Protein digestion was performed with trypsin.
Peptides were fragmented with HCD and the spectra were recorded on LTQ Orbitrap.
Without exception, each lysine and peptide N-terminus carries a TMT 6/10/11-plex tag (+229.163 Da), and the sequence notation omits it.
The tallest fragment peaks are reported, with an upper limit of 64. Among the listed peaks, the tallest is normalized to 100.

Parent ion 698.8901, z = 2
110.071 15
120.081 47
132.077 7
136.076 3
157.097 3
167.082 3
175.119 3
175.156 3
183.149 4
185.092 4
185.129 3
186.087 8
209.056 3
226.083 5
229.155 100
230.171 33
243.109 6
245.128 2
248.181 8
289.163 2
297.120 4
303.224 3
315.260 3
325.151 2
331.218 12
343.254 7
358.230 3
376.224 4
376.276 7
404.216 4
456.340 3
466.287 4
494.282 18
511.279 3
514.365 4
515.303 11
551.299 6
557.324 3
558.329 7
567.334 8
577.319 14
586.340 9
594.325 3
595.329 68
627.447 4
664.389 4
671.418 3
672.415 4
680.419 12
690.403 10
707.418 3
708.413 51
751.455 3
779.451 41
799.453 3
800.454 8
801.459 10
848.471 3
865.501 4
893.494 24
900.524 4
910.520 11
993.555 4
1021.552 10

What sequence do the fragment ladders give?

Precursor m/z = 698.8901, charge = 2+, neutral mass = 1395.766 Da.

From the N-terminus, the b series, with one proton (1.007) as its origin:
b1 331.218: +330.211 = T with the terminal +229.16
b2 494.282: +163.064 = Y
b3 595.329: +101.047 = T
b4 708.413: +113.084 = L/I
b5 779.451: +71.038 = A
b6 893.494: +114.043 = N
b7 1021.552: +128.058 = Q
Remainder from the last b ion to MH+ minus water: 357.21 = a gap of unknown composition

Combined: TYTLANQ<357.21>. These steps give only the mass of each gap. Leu and Ile weigh the same, so both are written L.

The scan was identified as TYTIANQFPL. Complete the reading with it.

FPL weighs 357.205, for the gap of 357.21.
Calculated mass 1395.760 Da; observed 1395.766 Da.

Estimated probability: 99%
Ions assigned: 229.16 y2 | 595.33 b3 | 708.41 b4 | 120.08 Imm-F | 779.45 b5 | 230.17 tag ion | 893.49 b6 | 494.28 b2 | 577.32 b3-H2O | 331.22 b1 | 680.42 a4 | 690.40 b4-H2O | 1021.55 b7 | 186.09 internal-AN | 567.33 a3 | 243.11 internal-NQ | 865.50 a6 | 993.56 a7 | 466.29 a2 | 376.22 y3 | 303.22 a1 | 751.46 a5 | 136.08 Imm-Y | 185.13 internal-IA | 245.13 internal-FP